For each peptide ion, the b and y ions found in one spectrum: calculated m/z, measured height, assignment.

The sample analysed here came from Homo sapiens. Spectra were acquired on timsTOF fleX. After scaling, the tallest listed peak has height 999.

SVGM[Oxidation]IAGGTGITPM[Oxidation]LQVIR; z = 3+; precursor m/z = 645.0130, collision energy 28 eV
391.165[435] = b4
436.755[801] = y7++
487.279[583] = y8++
515.330[514] = y4
575.286[544] = b6
628.414[445] = y5
632.307[663] = b7
689.329[326] = b8
715.395[999] = y14++
775.449[247] = y6
790.376[594] = b9
845.455[851] = y16++
847.398[673] = b10
872.502[287] = y7
873.966[277] = y17++
960.482[326] = b11
973.550[445] = y8
1061.530[89] = b12
1143.655[425] = y10
1358.746[247] = y13

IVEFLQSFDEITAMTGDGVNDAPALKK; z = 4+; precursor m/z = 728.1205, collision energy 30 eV
556.382[560] = y5
592.817[505] = y12++
602.355[274] = b5
627.419[263] = y6
708.861[889] = y14++
730.413[110] = b6
744.380[922] = y15++
794.904[834] = y16++
851.446[834] = y17++
856.489[768] = y8
973.480[999] = y19++
1012.579[329] = y10
1090.531[680] = y21++
1208.583[274] = b10

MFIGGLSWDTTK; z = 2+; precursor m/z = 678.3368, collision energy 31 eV
279.116[433] = b2
392.200[521] = b3
464.235[866] = y4
506.243[672] = b5
619.327[327] = b6
650.314[583] = y5
737.346[804] = y6
850.430[672] = y7
907.452[354] = y8
964.473[919] = y9
1077.557[999] = y10
1224.626[442] = y11

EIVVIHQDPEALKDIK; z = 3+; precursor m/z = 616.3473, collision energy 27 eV
410.240[495] = b7++
616.320[999] = b11++
647.344[84] = y11++
687.440[280] = y6
703.886[784] = y12++
753.420[560] = y13++
802.954[672] = y14++
816.483[495] = y7
1028.562[551] = y9
1231.632[84] = b11

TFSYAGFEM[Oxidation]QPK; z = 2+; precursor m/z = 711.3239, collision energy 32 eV
336.155[571] = b3
519.260[361] = y4
570.256[409] = b5
648.302[380] = y5
795.371[466] = y6
852.392[733] = y7
903.388[314] = b8
923.429[723] = y8
1086.492[999] = y9
1173.525[371] = y10

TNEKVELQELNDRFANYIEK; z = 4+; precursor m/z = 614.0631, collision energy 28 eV
351.177[430] = b6++
471.748[305] = b8++
572.304[305] = b5
635.315[486] = y10++
691.857[569] = y11++
701.346[333] = b6
756.378[999] = y12++
785.397[416] = b13++
814.430[166] = b7
820.407[500] = y13++
876.949[680] = y14++
991.005[708] = y16++
1071.532[215] = b9

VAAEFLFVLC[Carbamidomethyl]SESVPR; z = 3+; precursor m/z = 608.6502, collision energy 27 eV
371.240[141] = y3
417.692[717] = y7++
458.272[987] = y4
587.315[705] = y5
631.345[577] = b6
674.347[820] = y6
778.413[999] = b7
834.377[141] = y7
877.482[820] = b8
947.461[935] = y8
990.566[333] = b9

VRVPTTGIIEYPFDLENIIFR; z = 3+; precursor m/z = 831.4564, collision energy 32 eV
322.187[248] = y2
412.753[485] = b8++
435.271[451] = y3
469.295[621] = b9++
533.816[914] = b10++
548.355[350] = y4
615.348[988] = b11++
632.340[999] = y10++
654.393[215] = b6
662.398[209] = y5
663.874[587] = b12++
711.415[485] = b7
713.872[429] = y11++
737.409[406] = b13++
778.393[344] = y12++
791.441[429] = y6
794.922[344] = b14++
824.499[547] = b8
834.935[288] = y13++
851.464[423] = b15++
891.477[119] = y14++
904.525[469] = y7
915.985[429] = b16++
919.988[265] = y15++
937.583[384] = b9
973.007[429] = b17++
1019.552[293] = y8
1029.549[141] = b18++
1066.625[502] = b10
1086.091[367] = b19++
1159.625[457] = b20++
1166.620[299] = y9
1229.689[514] = b11
1263.673[649] = y10
1426.737[135] = y11

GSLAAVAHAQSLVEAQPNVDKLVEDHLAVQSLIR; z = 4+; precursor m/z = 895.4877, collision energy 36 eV
488.319[431] = y4
499.287[310] = b6
518.817[999] = y9++
553.801[538] = b12++
576.330[356] = y10++
603.336[416] = b13++
616.378[348] = y5
667.857[583] = b14++
703.375[605] = b15++
707.383[394] = b8
715.446[348] = y6
767.405[484] = b16++
778.421[235] = b9
786.483[409] = y7
868.489[416] = y15++
899.567[151] = y8
906.479[348] = b10
918.023[818] = y16++
993.511[136] = b11
1023.571[553] = y18++
1036.626[303] = y9
1087.600[227] = y19++
1106.595[394] = b12
1123.119[356] = y20++
1187.640[220] = y21++
1205.664[265] = b13
1214.645[394] = b24++
1237.174[522] = y22++
1272.159[295] = b25++
1533.802[182] = b16

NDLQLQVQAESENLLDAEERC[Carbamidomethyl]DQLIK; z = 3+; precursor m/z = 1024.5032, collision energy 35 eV
343.161[494] = b3
471.220[823] = b4
584.304[736] = b5
688.827[571] = y11++
712.362[768] = b6
745.369[593] = y12++
801.911[99] = y13++
811.431[823] = b7
923.454[823] = y15++
939.489[505] = b8
966.970[670] = y16++
1010.527[505] = b9
1031.491[999] = y17++
1067.010[538] = y18++
1131.039[220] = y19++
1180.574[571] = y20++
1244.603[198] = y21++
1301.145[329] = y22++
1365.174[230] = y23++